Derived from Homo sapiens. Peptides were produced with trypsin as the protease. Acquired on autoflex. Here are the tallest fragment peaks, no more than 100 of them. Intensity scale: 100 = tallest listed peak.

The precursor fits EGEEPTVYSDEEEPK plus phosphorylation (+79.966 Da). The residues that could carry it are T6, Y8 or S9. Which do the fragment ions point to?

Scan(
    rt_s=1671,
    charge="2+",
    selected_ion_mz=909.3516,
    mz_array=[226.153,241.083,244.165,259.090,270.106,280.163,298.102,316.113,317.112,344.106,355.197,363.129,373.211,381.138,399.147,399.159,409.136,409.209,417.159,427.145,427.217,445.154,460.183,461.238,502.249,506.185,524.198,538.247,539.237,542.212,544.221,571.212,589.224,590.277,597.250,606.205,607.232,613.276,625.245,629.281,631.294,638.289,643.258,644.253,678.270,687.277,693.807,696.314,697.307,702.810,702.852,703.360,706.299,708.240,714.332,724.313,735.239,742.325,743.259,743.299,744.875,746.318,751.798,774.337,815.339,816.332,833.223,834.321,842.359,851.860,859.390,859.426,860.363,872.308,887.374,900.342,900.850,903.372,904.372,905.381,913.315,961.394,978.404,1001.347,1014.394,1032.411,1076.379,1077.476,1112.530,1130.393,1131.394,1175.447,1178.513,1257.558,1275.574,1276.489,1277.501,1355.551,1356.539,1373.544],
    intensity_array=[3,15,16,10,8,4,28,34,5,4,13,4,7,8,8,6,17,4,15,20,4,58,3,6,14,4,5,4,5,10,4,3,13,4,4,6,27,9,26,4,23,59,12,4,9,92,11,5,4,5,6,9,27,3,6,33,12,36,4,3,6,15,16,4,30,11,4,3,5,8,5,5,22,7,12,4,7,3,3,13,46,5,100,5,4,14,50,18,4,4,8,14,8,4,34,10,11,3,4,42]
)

The modification is assigned to S9: EGEEPTVYS(ph)DEEEPK. Localization to S9 is in line with b8+ at 905.381 and y7+ at 913.315; localization to Y8 is not. Looking at b7+ at 742.325, y7+ at 913.315 and y8+ at 1076.379, the match is with S9, not with T6.

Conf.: confident, 98%
Explained peaks: 226.153 -> y2-H2O+, 241.083 -> EE-H2O internal, 244.165 -> y2+, 259.090 -> EE internal, 298.102 -> b3-H2O+, 316.113 -> b3+, 355.197 -> y3-H2O+, 373.211 -> y3+, 417.159 -> a4+, 427.145 -> b4-H2O+, 427.217 -> EPTV internal, 445.154 -> b4+, 461.238 -> PTVY internal, 502.249 -> y4+, 524.198 -> b5-H2O+, 539.237 -> y9-H3PO4++, 542.212 -> b5+, 613.276 -> y5-H2O+, 625.245 -> b6-H2O+, 631.294 -> y5+, 638.289 -> y11-H3PO4++, 643.258 -> b6+, 678.270 -> y11-H2O++, 687.277 -> y11++, 702.810 -> y12-H3PO4++, 714.332 -> a7+, 724.313 -> b7-H2O+, 742.325 -> b7+, 743.259 -> PTVYS(ph)D internal, 746.318 -> y6+, 751.798 -> y12++, 815.339 -> y7-H3PO4+, 860.363 -> precursor-H3PO4++, 887.374 -> b8-H2O+, 900.342 -> precursor-H2O++, 900.850 -> precursor-NH3++, 905.381 -> b8+, 913.315 -> y7+, 978.404 -> y8-H3PO4+, 1076.379 -> y8+, 1077.476 -> y9-H3PO4+, 1175.447 -> y9+, 1178.513 -> y10-H3PO4+, 1275.574 -> y11-H3PO4+, 1276.489 -> y10+, 1277.501 -> y10+ 13C, 1355.551 -> y11-H2O+, 1356.539 -> y11-NH3+, 1373.544 -> y11+